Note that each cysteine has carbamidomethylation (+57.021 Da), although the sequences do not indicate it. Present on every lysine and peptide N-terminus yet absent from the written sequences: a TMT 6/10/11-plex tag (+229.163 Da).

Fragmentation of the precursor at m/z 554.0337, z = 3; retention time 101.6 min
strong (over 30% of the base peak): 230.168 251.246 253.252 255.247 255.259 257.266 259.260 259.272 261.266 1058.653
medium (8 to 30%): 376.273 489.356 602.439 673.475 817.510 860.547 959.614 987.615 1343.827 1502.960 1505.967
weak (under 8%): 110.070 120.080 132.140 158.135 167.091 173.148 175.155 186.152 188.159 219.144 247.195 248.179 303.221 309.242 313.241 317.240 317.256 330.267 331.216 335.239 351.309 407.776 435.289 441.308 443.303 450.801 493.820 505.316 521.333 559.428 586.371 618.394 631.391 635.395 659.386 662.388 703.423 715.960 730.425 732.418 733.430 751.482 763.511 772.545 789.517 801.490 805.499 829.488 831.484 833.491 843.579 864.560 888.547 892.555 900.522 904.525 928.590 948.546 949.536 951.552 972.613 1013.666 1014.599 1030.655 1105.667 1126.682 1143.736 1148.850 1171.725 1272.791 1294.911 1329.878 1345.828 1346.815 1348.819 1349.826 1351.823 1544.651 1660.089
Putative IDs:
* TKEAVALLK [0.99]
Chemical formula: C68[13C]12H141N14[15N]3O19
Calculated monoisotopic mass: 1659.0903 Da
Error: -6.7 ppm
Explained intensity: 22%
From protein: Large subunit ribosomal protein L4e (MGAL_10B017633, A0A8B6BT14)
Position in protein: 532-540
Protein's organism: Mytilus galloprovincialis
Measured neutral mass: 1659.079 Da
Residues whose order the peaks leave open: none
Peak annotations: tag ion 230.168; b6+ 1058.653; b5+ 987.615; b3+ 817.510; y1+ 376.273; y4+ 673.475; y2+ 489.356; y3+ 602.439; a3+ 789.517; precursor+ 1660.089; y5+ 772.545; a6+ 1030.655; b4+ 888.547; y6+ 843.579; b7++ 586.371; b1+ 331.216; b7+ 1171.725; a7+ 1143.736; a1+ 303.221; y8+ 1329.878; y7+ 972.613

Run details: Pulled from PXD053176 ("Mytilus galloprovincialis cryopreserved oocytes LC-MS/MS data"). Taxonomy: Mytilus galloprovincialis. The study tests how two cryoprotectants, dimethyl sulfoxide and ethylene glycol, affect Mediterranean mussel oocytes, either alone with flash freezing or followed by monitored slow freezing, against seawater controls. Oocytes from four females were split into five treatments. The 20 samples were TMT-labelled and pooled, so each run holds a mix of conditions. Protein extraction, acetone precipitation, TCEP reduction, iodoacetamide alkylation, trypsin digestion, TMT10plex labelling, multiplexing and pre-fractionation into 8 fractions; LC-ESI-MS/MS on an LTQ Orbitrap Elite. Sample conditions: material: oocytes; multiplexed conditions: seawater control, DMSO 1.5 M, ethylene glycol 1.5 M, each cryoprotectant with flash freezing or monitored slow freezing; fraction: 7. Cleavage enzyme: trypsin. The spectra were recorded on LTQ Orbitrap Elite.